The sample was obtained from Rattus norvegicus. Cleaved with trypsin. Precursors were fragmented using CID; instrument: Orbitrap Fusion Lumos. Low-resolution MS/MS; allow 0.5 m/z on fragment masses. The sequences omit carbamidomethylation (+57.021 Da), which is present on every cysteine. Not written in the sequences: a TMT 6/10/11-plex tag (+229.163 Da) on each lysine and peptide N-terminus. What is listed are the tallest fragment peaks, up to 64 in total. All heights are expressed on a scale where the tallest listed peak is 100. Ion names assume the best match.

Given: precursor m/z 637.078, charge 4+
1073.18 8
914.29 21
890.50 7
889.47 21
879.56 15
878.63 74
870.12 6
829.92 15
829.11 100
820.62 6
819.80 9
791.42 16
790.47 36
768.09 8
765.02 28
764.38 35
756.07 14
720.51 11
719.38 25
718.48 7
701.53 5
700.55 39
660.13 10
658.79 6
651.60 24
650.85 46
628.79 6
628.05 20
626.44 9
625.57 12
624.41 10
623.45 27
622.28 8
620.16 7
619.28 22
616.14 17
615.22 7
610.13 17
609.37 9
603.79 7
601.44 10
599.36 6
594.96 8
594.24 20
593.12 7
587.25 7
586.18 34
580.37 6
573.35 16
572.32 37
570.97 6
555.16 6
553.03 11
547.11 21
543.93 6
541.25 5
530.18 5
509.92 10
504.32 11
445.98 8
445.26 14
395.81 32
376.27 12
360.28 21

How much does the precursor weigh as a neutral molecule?
First m/z − 1.00728, then × 4: 2544.283 Da.

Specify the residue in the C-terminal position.
R, arginine.

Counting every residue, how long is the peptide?
Residues: 19.

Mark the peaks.
829.11	y13^2+
878.63	y14^2+
650.85	y10^2+
700.55	y11^2+
572.32	b3
790.47	b5
764.38	y12^2+
586.18	y14^3+
395.81	b5^2+
623.45	b9^2+
719.38	b4
889.47	b6
914.29	y15^2+
594.24	y9^2+
791.42	b5 M+1
573.35	b3 M+1
720.51	b4 M+1
890.50	b6 M+1
658.79	y16^3+

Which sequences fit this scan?
- DVQFAVEQVLQEEHFDARR | 0.99

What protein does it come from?
Acylamino-acid-releasing enzyme (Apeh, P13676), residues 562 to 580.